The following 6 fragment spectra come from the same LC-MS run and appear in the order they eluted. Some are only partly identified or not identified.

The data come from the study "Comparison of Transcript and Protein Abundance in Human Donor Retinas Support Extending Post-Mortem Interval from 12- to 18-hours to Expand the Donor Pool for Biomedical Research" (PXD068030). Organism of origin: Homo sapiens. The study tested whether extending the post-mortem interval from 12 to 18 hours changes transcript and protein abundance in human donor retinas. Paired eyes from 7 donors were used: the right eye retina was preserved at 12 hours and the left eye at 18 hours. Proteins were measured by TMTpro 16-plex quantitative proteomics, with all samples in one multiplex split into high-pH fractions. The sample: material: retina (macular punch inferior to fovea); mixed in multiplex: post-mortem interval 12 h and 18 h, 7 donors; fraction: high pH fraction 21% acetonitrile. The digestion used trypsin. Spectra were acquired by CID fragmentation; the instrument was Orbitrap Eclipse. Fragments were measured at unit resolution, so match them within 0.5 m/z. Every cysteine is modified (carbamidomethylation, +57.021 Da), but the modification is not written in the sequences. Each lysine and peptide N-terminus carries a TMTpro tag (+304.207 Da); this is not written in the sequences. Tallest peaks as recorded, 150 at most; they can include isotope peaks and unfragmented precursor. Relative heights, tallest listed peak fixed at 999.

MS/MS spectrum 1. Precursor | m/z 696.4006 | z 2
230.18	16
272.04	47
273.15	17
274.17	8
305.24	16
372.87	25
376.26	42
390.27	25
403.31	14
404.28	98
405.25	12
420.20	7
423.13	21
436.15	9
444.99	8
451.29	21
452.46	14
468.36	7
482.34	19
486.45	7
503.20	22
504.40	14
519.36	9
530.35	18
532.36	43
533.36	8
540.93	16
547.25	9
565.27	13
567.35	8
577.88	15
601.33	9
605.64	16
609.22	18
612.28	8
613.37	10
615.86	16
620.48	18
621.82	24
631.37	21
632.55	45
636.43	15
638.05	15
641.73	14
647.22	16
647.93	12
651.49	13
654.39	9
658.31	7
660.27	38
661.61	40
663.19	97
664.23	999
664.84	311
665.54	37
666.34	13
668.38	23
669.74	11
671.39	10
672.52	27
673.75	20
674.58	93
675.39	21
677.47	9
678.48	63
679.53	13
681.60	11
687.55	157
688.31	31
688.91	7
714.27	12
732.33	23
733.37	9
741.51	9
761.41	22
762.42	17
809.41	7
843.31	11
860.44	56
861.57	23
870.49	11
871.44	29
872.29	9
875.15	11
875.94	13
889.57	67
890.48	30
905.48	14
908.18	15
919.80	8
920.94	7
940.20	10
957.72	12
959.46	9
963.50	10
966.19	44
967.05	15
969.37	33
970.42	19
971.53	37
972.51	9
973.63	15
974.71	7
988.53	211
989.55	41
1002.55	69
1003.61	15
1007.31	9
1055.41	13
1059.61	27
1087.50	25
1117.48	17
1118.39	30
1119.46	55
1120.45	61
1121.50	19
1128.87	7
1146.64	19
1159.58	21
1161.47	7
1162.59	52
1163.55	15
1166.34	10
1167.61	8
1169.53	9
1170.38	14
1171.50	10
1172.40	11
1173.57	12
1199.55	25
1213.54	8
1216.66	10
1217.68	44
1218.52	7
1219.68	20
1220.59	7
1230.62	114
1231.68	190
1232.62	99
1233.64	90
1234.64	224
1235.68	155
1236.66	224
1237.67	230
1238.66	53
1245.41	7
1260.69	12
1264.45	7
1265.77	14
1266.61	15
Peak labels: {"390.27": "y(4)", "503.20": "y(5)", "631.37": "y(6)", "732.33": "y(7)", "860.44": "y(8)", "988.53": "y(9)", "404.28": "b(1)", "532.36": "b(2)", "660.27": "b(3)", "761.41": "b(4)", "889.57": "b(5)", "1002.55": "b(6)", "1059.61": "b(7)", "1217.68": "b(9)", "971.53": "y(9)-NH3", "871.44": "b(5)-H2O", "376.26": "a(1)", "632.55": "a(3)", "687.55": "p-H2O++", "405.25": "b(1) isotope", "533.36": "b(2) isotope", "733.37": "y(7) isotope", "872.29": "b(5)-H2O isotope", "890.48": "b(5) isotope", "972.51": "y(9)-NH3 isotope", "989.55": "y(9) isotope", "1003.61": "b(6) isotope", "1218.52": "b(9) isotope"}
Leading candidate: VQQTQIGSAR
Confidence: 99%

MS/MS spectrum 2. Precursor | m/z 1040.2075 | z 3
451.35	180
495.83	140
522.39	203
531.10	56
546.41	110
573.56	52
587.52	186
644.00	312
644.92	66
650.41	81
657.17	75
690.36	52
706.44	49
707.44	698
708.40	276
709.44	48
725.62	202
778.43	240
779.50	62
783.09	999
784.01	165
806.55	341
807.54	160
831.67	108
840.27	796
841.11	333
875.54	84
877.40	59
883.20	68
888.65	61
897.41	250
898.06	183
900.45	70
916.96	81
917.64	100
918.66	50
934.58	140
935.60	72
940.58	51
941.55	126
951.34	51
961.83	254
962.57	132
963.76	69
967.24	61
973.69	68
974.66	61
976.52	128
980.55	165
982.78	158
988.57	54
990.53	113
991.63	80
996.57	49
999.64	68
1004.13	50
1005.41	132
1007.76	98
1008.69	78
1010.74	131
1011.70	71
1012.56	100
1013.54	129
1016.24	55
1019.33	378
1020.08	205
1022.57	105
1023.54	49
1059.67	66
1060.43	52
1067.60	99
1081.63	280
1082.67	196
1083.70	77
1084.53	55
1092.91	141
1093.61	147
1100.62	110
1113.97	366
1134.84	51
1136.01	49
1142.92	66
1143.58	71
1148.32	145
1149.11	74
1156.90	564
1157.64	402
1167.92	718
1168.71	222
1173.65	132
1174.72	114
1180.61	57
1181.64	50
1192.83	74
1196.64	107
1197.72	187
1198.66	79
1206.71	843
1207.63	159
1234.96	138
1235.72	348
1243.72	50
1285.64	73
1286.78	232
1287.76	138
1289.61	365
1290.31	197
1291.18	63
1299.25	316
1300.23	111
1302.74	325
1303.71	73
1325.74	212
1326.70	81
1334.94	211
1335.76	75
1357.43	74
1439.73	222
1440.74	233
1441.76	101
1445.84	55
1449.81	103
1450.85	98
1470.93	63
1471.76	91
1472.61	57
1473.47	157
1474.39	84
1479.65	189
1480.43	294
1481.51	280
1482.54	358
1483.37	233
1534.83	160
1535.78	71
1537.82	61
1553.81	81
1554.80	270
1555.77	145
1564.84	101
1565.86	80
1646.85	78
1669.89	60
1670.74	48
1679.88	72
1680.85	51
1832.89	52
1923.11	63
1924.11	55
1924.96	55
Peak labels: {"451.35": "y(1)", "522.39": "y(2)", "650.41": "y(3)", "707.44": "y(4)", "806.55": "y(5)", "934.58": "y(6)", "1081.63": "y(7)", "1196.64": "y(8)", "1325.74": "y(9)", "1439.73": "y(10)", "1554.80": "y(11)", "1235.72": "y(19)++", "1357.43": "y(21)++", "875.54": "b(5)", "990.53": "b(6)", "495.83": "b(6)++", "1564.84": "b(11)", "783.09": "b(11)++", "1679.88": "b(12)", "840.27": "b(12)++", "897.41": "b(13)++", "1923.11": "b(14)", "1019.33": "b(15)++", "1092.91": "b(16)++", "1156.90": "b(17)++", "1206.71": "b(18)++", "1299.25": "b(20)++", "1334.94": "b(21)++", "917.64": "y(6)-NH3", "831.67": "b(12)-H2O++", "1010.74": "b(15)-H2O++", "1197.72": "b(18)-H2O++", "1290.31": "b(20)-H2O++", "708.40": "y(4) isotope", "807.54": "y(5) isotope", "918.66": "y(6)-NH3 isotope", "935.60": "y(6) isotope", "991.63": "b(6) isotope", "1082.67": "y(7) isotope", "1326.70": "y(9) isotope", "1440.74": "y(10) isotope", "1555.77": "y(11) isotope", "1565.86": "b(11) isotope", "1680.85": "b(12) isotope", "1924.11": "b(14) isotope"}
Leading candidate: TSRPEN(+0.98)AIIYNN(+0.98)NEDFQVGQAK
Confidence: 35%
Next best: TSRPEN(+0.98)AIIYN(+0.98)NNEDFQVGQAK, 25%; TSRPEN(+0.98)AIIYNNN(+0.98)EDFQVGQAK, 20%; TSRPENAIIYN(+0.98)N(+0.98)NEDFQVGQAK, 5%
Too few site-determining ions to place the modification firmly.

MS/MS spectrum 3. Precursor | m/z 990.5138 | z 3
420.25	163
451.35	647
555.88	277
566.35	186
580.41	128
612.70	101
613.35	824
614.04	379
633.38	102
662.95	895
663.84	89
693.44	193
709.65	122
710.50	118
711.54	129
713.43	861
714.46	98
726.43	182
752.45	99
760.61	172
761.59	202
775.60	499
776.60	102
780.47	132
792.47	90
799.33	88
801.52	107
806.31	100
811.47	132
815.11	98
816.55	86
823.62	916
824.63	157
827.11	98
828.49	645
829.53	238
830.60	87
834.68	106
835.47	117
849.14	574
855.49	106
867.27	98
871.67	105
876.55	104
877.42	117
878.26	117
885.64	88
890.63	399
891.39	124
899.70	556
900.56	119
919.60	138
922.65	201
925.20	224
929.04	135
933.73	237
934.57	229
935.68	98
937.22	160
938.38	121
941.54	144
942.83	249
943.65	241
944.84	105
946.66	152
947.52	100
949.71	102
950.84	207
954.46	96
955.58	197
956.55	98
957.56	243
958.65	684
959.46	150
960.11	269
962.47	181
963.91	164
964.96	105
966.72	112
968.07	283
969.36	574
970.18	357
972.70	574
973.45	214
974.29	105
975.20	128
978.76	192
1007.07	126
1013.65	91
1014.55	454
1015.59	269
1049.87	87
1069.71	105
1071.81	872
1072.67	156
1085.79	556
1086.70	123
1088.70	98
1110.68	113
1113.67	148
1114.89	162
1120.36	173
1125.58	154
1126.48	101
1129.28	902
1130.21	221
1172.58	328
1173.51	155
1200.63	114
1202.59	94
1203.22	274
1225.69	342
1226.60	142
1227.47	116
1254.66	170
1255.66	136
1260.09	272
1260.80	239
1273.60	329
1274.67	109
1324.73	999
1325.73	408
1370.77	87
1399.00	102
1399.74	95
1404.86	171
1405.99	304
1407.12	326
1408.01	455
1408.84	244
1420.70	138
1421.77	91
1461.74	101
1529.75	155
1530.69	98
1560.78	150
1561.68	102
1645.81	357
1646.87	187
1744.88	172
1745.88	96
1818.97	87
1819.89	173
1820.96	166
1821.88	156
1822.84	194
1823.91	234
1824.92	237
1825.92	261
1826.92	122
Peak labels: {"451.35": "y(1)", "566.35": "y(2)", "713.43": "y(3)", "828.49": "y(4)", "957.56": "y(5)", "1014.55": "y(6)", "1172.58": "y(8)", "1273.60": "y(9)", "1420.70": "y(10)", "1645.81": "y(12)", "823.62": "y(12)++", "1744.88": "y(13)", "1110.68": "b(4)", "555.88": "b(4)++", "1225.69": "b(5)", "613.35": "b(5)++", "1324.73": "b(6)", "662.95": "b(6)++", "849.14": "b(9)++", "899.70": "b(10)++", "978.76": "b(12)++", "1007.07": "b(13)++", "1071.81": "b(14)++", "1129.28": "b(15)++", "1202.59": "b(16)++", "811.47": "y(4)-NH3", "890.63": "b(10)-H2O++", "714.46": "y(3) isotope", "829.53": "y(4) isotope", "1015.59": "y(6) isotope", "1173.51": "y(8) isotope", "1226.60": "b(5) isotope", "1274.67": "y(9) isotope", "1325.73": "b(6) isotope", "1646.87": "y(12) isotope", "1745.88": "y(13) isotope"}
Leading candidate: EKEDDVPQFTSAGEN(+0.98)FDK
Confidence: 98%

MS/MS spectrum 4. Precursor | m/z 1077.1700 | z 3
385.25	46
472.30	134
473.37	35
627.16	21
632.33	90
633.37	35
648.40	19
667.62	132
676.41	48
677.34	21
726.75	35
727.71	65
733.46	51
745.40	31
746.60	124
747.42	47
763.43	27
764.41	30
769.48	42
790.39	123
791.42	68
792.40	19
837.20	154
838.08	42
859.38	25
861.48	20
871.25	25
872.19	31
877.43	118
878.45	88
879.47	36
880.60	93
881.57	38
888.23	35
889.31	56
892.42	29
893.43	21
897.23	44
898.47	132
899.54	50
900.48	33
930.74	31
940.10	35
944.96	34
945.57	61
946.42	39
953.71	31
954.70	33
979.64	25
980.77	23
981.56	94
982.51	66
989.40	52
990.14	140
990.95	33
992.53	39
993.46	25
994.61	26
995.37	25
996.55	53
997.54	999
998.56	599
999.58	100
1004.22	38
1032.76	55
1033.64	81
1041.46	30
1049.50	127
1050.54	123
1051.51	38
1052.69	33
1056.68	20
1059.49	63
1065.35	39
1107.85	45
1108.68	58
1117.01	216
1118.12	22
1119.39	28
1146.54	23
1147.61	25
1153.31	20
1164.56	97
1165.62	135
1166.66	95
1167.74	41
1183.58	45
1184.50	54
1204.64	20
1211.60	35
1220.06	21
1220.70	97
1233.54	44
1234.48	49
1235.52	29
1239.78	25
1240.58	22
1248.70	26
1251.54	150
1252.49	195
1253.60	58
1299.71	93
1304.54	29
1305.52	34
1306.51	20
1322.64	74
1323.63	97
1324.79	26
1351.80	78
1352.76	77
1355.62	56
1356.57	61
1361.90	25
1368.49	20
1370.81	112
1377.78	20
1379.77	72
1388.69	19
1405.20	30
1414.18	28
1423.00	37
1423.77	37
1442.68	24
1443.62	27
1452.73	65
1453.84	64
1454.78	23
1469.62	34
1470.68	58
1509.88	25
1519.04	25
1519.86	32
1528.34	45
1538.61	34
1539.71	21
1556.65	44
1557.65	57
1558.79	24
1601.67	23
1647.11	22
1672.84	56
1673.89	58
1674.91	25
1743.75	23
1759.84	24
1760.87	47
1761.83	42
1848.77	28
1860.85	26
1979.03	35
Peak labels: no assignments
Leading candidate: no peptide assigned

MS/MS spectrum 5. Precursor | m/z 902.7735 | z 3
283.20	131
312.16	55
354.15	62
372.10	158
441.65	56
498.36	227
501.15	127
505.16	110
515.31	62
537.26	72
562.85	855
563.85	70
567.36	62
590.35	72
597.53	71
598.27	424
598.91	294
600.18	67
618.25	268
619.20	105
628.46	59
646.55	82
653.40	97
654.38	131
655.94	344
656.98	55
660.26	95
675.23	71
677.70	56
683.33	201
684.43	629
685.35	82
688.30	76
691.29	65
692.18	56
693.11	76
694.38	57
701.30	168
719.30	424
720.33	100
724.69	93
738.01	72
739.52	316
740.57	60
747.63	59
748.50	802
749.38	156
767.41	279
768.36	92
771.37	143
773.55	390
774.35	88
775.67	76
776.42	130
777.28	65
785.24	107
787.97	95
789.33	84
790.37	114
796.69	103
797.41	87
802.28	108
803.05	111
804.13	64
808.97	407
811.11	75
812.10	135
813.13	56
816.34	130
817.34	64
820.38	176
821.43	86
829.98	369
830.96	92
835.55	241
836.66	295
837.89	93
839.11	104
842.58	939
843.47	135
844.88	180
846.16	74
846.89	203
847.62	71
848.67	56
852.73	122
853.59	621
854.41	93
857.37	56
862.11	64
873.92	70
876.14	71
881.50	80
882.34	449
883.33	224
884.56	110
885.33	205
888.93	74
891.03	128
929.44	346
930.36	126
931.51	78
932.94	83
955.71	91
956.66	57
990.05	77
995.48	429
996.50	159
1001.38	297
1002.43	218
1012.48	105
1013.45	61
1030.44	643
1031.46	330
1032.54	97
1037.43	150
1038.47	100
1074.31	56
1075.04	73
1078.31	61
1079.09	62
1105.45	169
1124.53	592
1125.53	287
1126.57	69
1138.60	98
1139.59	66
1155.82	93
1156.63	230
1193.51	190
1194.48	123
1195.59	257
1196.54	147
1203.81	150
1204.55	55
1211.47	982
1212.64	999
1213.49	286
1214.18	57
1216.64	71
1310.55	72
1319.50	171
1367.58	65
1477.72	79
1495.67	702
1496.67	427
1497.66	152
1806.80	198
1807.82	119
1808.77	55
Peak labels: {"283.20": "y(2)", "688.30": "y(5)", "1001.38": "y(8)", "1211.47": "y(10)", "567.36": "b(2)", "654.38": "b(3)", "767.41": "b(4)", "882.34": "b(5)", "995.48": "b(6)", "1124.53": "b(7)", "562.85": "b(7)++", "1195.59": "b(8)", "598.27": "b(8)++", "1310.55": "b(9)", "655.94": "b(9)++", "1367.58": "b(10)", "684.43": "b(10)++", "1495.67": "b(11)", "748.50": "b(11)++", "853.59": "b(13)++", "1212.64": "b(19)++", "785.24": "y(6)-H2O", "1193.51": "y(10)-H2O", "675.23": "b(10)-H2O++", "1477.72": "b(11)-H2O", "739.52": "b(11)-H2O++", "787.97": "b(12)-H2O++", "1806.80": "b(14) or y(16)-H2O", "768.36": "b(4) isotope", "883.33": "b(5) isotope", "996.50": "b(6) isotope", "1002.43": "y(8) isotope", "1125.53": "b(7) isotope", "1194.48": "y(10)-H2O isotope", "1196.54": "b(8) isotope", "1496.67": "b(11) isotope"}
Leading candidate: DFSLDLEADGQPLTPDEYLTY
Confidence: 99%

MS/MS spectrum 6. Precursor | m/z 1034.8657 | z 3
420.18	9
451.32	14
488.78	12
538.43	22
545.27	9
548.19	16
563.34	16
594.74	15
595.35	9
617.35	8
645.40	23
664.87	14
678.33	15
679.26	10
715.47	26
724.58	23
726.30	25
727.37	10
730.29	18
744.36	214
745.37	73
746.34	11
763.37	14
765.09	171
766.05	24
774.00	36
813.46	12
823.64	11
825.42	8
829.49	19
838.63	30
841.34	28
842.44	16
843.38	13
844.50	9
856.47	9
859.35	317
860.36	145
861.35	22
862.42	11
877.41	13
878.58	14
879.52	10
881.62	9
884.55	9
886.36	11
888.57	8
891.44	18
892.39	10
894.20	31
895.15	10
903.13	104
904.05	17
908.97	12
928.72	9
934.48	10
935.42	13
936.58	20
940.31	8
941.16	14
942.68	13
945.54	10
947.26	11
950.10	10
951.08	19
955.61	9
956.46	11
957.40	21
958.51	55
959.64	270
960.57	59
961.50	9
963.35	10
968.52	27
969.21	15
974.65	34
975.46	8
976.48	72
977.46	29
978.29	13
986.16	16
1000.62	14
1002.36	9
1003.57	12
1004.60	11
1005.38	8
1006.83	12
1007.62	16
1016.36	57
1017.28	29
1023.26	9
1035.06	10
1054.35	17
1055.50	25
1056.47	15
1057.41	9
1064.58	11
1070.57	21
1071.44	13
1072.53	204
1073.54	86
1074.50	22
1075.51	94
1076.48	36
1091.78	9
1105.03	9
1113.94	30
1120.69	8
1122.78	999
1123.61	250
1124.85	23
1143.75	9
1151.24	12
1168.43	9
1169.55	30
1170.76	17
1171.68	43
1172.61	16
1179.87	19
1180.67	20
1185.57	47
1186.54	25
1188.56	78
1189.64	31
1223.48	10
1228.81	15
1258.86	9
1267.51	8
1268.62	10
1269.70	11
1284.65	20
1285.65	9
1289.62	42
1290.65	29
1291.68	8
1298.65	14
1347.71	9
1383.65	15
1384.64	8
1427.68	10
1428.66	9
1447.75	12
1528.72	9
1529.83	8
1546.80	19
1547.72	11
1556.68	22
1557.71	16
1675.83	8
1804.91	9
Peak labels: {"744.36": "y(6)", "859.35": "y(7)", "1072.53": "y(9)", "1185.57": "y(10)", "1556.68": "y(13)", "976.48": "b(6)", "1075.51": "b(7)", "1188.56": "b(8)", "1289.62": "b(9)", "774.00": "b(12)++", "838.63": "b(13)++", "903.13": "b(14)++", "959.64": "b(15)++", "1122.78": "b(18)++", "726.30": "y(6)-H2O", "841.34": "y(7)-H2O", "765.09": "b(12)-H2O++", "727.37": "y(6)-H2O isotope", "842.44": "y(7)-H2O isotope", "977.46": "b(6) isotope", "1073.54": "y(9) isotope", "1076.48": "b(7) isotope", "1186.54": "y(10) isotope", "1189.64": "b(8) isotope", "1290.65": "b(9) isotope", "1557.71": "y(13) isotope"}
Leading candidate: EEEANVVLTGTVEEILNVDPVQHTY
Confidence: 99%